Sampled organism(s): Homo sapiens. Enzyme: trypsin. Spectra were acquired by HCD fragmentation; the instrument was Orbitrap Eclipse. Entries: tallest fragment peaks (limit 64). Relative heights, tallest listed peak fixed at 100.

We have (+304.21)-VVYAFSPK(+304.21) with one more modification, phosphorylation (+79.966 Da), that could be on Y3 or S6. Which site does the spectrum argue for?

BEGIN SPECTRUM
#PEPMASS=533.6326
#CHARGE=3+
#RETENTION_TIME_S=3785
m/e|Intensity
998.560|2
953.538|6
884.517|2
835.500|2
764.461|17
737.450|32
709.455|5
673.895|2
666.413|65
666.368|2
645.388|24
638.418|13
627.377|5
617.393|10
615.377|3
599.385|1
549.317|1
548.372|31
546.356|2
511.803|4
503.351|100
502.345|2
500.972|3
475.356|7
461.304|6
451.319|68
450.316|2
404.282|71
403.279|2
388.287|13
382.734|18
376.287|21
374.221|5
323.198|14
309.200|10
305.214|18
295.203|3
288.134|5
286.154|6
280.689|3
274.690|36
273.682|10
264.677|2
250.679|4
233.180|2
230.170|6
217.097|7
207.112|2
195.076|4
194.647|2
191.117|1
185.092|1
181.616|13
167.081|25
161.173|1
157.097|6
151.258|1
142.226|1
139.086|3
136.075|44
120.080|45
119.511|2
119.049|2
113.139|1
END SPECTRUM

With the modification at S6, the peptide reads (+304.21)-VVYAFS(+79.97)PK(+304.21). The ion evidence from b3 at 666.413, b4 at 737.450 and b5 at 884.517 matches a modified S6 and not a modification on Y3.

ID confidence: very strong
Peak annotations:
b2: 503.35
b1: 404.28
y1: 451.32
b3: 666.41
imm F: 120.08
imm Y: 136.08
y2++: 274.69
b4: 737.45
y2: 548.37
a1: 376.29
y4-H3PO4++: 382.73
whole tag: 305.21
y4-H3PO4: 764.46
a3: 638.42
y3-H3PO4++: 309.20
y3-H3PO4: 617.39
a2: 475.36
b6-H3PO4: 953.54
a4: 709.46
prec-H3PO4+++: 500.97
y6-H3PO4: 998.56
b5: 884.52
y5-H3PO4: 835.50
y7-H3PO4++: 549.32